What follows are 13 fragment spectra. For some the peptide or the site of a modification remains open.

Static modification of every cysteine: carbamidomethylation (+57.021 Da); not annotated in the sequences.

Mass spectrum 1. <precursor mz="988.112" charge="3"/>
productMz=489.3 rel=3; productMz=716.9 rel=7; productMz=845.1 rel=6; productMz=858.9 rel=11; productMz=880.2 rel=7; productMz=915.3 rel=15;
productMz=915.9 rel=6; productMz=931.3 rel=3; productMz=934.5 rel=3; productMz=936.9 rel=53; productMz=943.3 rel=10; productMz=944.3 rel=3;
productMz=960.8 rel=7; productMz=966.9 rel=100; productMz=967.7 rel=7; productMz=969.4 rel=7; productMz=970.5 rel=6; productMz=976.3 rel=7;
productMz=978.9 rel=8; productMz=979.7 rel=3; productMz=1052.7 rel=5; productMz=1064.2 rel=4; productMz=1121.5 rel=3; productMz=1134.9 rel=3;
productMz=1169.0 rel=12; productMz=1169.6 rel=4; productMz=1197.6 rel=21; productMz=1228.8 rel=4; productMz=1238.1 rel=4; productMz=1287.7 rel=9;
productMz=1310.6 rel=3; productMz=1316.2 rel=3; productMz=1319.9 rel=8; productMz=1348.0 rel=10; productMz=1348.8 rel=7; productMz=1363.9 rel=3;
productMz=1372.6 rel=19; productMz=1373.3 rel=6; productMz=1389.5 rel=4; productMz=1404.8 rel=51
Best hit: unknown

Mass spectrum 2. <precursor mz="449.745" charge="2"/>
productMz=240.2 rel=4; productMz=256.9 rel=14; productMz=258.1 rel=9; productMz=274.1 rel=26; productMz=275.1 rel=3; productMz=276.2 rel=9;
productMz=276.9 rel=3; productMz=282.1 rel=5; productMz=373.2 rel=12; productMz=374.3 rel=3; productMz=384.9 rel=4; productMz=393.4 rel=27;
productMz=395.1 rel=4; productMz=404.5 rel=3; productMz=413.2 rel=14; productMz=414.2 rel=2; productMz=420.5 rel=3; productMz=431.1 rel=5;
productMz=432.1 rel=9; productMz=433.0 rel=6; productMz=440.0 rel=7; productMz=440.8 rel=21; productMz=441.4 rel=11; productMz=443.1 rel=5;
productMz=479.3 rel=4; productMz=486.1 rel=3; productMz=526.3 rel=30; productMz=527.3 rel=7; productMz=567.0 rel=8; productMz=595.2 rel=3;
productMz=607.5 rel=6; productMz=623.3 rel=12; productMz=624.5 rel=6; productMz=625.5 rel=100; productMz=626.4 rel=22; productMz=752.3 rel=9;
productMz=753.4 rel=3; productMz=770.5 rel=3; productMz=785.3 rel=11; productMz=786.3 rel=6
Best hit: LCVNAPPK
P(correct): 0.75
Other possibilities: QFPLHEK (0.10); something else (0.15)
Different peptides fit this precursor.
Fragment annotation, taking the likeliest candidate:
mz,ion
526.3,y5
625.5,y6
785.3,y7
393.4,y7 2+
274.1,b2
373.2,b3
752.3,b7
395.1,y4-NH3
440.8,prec-H2O 2+
374.3,b3 iso1
527.3,y5 iso1
626.4,y6 iso1
753.4,b7 iso1
786.3,y7 iso1

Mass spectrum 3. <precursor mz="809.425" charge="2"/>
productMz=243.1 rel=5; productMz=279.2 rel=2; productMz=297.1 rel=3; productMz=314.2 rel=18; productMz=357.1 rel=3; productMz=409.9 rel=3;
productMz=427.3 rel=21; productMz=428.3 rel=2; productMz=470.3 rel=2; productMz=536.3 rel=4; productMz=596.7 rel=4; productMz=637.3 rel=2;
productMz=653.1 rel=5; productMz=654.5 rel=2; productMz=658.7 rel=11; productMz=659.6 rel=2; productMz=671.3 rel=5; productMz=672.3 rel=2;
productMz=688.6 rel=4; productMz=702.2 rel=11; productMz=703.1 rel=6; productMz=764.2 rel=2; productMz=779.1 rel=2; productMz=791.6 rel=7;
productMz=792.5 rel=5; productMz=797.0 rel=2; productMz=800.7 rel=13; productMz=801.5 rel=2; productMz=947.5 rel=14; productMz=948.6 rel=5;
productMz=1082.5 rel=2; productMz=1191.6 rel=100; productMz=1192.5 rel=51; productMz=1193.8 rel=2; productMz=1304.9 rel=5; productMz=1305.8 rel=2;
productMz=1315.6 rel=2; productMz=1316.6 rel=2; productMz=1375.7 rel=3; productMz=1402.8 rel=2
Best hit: no peptide assigned

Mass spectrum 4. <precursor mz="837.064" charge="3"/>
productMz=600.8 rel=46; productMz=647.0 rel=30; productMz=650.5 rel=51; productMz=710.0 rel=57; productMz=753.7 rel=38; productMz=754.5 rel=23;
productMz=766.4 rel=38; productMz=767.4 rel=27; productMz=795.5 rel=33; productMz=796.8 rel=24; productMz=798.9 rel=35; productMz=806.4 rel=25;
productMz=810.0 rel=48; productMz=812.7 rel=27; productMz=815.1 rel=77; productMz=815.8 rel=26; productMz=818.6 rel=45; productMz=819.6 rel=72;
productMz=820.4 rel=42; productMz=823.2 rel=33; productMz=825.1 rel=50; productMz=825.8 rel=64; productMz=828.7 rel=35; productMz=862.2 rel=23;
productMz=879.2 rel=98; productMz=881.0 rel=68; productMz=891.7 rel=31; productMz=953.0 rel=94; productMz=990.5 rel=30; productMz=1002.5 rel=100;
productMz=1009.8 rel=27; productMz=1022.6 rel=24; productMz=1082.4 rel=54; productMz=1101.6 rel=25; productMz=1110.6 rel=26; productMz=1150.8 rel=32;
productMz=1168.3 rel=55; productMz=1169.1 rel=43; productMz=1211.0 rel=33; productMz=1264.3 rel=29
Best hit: no confident match

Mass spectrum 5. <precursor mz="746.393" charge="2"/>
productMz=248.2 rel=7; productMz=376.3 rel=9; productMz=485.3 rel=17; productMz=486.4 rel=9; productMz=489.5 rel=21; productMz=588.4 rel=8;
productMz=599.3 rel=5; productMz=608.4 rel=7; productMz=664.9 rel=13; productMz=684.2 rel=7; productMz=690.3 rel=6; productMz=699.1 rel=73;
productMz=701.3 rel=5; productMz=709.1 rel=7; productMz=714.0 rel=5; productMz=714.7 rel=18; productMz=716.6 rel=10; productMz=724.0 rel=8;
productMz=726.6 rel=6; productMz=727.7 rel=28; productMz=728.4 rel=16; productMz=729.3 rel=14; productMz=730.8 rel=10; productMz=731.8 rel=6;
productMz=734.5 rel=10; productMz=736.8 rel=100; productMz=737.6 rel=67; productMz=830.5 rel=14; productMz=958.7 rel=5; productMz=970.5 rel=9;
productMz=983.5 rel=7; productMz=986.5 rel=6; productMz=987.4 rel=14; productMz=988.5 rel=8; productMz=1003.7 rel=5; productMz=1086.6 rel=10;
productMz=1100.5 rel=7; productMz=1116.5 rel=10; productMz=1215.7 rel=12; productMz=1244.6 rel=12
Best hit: none found

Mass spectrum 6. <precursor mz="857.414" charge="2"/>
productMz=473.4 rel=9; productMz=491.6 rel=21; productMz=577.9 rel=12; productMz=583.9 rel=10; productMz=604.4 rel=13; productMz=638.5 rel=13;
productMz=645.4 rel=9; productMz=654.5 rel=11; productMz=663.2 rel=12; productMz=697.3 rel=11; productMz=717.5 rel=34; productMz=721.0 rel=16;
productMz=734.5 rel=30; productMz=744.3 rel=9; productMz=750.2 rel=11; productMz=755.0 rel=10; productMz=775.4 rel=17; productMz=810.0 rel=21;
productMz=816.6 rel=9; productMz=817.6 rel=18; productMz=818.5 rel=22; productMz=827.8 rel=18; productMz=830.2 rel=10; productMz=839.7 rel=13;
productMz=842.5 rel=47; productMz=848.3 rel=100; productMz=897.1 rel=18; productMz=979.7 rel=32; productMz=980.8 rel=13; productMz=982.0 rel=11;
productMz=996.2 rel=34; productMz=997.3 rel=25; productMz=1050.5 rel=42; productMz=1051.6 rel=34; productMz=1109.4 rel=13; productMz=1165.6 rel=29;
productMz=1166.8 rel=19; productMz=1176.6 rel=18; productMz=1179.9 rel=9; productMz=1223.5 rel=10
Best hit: [Ammonia-loss]-CEFQDAYVLLSEKK picked at isotope +1
P(correct): 0.99
Other possibilities: nothing close
Calculated monoisotopic mass: 1711.8127 Da
Share of listed intensity explained: 56%
From protein: 60 kDa heat shock protein, mitochondrial (HSPD1, P10809)
Fragment annotation:
mz,ion
604.4,y5
717.5,y6
816.6,y7
979.7,y8
1050.5,y9
1165.6,y10
721.0,y12 2+
663.2,b5
734.5,b6
897.1,b7
996.2,b8
1109.4,b9
848.3,prec-H2O 2+
980.8,y8 iso1
997.3,b8 iso1
1051.6,y9 iso1

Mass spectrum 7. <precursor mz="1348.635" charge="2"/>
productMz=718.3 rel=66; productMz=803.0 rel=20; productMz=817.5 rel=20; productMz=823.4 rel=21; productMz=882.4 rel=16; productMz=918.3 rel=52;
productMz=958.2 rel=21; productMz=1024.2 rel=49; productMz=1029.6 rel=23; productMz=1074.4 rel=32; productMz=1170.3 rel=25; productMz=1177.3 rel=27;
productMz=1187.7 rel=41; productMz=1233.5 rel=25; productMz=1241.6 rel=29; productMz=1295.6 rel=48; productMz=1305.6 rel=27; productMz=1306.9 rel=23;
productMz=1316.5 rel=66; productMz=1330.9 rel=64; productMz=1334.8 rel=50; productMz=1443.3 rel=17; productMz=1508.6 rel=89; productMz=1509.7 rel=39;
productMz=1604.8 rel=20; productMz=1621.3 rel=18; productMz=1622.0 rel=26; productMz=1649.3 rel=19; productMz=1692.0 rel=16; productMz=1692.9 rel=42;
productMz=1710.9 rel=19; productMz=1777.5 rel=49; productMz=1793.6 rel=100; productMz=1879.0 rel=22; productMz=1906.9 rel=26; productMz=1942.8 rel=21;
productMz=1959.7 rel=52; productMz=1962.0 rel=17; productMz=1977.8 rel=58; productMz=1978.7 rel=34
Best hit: no reliable match

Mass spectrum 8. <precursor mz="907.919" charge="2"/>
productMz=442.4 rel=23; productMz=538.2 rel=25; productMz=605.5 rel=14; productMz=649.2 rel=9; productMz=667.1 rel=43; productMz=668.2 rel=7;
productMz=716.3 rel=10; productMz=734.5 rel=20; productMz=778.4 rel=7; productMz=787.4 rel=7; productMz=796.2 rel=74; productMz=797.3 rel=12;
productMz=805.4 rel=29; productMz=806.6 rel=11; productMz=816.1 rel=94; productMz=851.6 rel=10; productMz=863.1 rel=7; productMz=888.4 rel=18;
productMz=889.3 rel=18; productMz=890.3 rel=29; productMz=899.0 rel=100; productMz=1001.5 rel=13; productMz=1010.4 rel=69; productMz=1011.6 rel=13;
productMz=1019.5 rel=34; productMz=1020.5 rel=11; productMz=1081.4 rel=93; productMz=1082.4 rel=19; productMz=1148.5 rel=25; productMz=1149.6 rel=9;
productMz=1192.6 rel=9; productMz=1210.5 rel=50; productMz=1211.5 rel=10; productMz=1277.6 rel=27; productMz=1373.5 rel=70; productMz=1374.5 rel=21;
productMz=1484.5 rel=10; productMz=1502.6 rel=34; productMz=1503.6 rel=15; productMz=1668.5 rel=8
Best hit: no confident match

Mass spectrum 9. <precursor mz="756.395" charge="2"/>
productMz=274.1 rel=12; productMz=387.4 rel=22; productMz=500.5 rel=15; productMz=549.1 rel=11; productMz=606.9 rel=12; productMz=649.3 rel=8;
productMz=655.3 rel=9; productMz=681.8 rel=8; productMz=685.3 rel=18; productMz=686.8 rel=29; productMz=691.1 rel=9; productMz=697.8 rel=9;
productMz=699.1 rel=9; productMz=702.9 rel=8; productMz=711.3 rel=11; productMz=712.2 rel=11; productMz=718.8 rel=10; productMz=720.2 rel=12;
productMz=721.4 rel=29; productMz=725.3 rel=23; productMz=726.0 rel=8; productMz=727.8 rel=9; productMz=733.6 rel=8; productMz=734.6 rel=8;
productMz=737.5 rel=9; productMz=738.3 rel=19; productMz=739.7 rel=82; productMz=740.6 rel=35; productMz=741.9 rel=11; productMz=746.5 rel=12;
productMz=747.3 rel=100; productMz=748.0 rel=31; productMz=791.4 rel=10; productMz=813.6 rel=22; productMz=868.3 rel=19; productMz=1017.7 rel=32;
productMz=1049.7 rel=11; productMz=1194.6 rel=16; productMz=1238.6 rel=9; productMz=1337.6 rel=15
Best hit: no peptide assigned

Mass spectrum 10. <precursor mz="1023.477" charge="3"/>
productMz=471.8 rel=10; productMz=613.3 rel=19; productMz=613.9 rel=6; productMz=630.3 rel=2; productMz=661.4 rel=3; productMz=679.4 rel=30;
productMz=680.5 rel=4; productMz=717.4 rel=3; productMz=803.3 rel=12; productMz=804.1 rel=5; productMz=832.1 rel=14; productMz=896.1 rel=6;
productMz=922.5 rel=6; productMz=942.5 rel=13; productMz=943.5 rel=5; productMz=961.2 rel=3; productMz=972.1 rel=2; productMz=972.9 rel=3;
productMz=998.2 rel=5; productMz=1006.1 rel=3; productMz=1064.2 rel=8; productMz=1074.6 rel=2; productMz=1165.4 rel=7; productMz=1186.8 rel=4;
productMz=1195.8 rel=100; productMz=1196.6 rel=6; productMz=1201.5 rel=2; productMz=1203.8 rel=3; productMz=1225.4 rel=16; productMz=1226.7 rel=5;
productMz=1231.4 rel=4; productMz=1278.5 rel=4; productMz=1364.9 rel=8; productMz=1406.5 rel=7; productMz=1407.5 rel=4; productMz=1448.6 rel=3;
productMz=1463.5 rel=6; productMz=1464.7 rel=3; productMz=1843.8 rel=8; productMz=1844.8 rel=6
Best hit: unidentified

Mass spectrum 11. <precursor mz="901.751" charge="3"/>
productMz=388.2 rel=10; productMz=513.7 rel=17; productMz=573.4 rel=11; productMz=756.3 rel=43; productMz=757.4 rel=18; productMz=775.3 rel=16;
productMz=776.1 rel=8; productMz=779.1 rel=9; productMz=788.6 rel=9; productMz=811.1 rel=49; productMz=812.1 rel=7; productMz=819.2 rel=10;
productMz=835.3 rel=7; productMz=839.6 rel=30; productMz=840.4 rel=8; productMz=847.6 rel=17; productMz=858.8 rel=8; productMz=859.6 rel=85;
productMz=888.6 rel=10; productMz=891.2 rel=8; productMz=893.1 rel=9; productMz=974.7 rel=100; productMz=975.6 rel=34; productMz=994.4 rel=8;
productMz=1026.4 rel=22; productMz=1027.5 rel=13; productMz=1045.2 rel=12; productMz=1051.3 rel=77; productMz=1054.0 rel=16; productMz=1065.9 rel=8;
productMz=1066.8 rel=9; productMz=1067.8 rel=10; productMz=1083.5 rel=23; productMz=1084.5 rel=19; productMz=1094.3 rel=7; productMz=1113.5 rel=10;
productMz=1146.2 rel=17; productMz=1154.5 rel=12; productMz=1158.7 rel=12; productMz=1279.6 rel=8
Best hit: no confident match

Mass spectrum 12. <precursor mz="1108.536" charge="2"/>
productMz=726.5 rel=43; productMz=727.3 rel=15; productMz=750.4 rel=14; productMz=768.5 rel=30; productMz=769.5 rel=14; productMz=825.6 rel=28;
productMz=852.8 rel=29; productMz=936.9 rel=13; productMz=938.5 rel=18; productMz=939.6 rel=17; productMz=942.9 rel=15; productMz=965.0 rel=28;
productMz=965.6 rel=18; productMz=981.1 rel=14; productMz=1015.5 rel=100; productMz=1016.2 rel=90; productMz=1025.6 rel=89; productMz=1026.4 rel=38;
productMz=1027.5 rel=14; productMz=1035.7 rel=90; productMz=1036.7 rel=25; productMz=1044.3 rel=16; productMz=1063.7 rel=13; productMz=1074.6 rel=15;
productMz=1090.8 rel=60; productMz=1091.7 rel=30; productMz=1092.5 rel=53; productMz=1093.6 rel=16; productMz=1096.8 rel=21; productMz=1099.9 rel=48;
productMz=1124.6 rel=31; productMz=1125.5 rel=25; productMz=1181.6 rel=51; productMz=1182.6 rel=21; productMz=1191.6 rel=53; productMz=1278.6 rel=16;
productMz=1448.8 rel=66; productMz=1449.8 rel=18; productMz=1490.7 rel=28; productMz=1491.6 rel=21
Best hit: no reliable match

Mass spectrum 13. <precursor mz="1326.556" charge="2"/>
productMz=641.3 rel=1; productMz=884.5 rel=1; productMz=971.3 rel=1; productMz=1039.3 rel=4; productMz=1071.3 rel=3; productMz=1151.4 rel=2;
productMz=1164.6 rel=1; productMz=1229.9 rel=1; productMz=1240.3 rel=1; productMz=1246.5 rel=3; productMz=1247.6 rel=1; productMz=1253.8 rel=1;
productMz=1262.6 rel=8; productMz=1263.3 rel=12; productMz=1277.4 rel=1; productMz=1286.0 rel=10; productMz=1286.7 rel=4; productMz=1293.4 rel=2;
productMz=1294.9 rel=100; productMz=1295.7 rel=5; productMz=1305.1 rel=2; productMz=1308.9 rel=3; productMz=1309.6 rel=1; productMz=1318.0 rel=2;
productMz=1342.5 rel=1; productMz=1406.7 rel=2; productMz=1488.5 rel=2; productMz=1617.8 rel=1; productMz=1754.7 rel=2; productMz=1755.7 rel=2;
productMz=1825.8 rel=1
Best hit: no peptide assigned

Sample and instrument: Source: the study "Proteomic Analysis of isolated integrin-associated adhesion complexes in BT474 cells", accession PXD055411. The biological material was derived from Homo sapiens. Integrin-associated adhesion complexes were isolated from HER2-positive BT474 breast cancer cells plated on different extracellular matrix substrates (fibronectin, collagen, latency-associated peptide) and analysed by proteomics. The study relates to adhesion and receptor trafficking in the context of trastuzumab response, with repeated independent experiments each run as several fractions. Instrument used: LTQ FT. Fragment m/z values are accurate only to about 0.5.